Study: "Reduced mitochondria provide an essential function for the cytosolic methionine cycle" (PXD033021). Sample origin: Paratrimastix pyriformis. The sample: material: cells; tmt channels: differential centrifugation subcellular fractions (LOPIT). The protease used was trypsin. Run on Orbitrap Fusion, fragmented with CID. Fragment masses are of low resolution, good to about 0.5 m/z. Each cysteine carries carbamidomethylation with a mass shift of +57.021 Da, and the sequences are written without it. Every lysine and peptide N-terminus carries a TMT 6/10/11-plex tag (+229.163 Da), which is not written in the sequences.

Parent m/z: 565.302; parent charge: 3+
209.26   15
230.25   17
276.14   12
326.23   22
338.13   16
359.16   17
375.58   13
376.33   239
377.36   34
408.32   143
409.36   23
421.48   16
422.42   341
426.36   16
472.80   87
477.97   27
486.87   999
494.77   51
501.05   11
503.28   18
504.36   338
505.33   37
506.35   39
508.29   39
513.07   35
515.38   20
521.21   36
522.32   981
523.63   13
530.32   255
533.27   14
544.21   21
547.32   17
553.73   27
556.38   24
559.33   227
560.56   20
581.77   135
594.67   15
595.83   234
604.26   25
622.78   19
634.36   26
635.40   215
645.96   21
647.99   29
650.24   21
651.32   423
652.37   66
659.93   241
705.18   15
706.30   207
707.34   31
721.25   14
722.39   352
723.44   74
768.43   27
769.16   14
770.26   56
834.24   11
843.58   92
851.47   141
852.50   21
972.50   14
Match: FEEAHEAFQK
ID confidence: high, 99%
Could also be: none found
Mods: only the fixed ones; Calculated mass: 1692.8877 Da; Intensity explained: 80%; Order taken from the database: F1-E2
Ions assigned: 486.87 [b(6)²⁺], 522.32 [b(7)²⁺], 651.32 [y(3)], 722.39 [y(4)], 422.42 [b(5)²⁺], 504.36 [y(2)], 530.32 [y(7)²⁺], 376.33 [y(1)], 595.83 [b(8)²⁺], 559.33 [prec-H2O³⁺], 635.40 [b(3)], 706.30 [b(4)], 851.47 [y(5)], 843.58 [b(5)], 723.44 [y(4) 13C], 652.37 [y(3) 13C], 494.77 [y(6)²⁺], 506.35 [b(2)], 505.33 [y(2) 13C], 707.34 [b(4) 13C], 634.36 [y(3)-NH3], 326.23 [y(3)²⁺], 852.50 [y(5) 13C]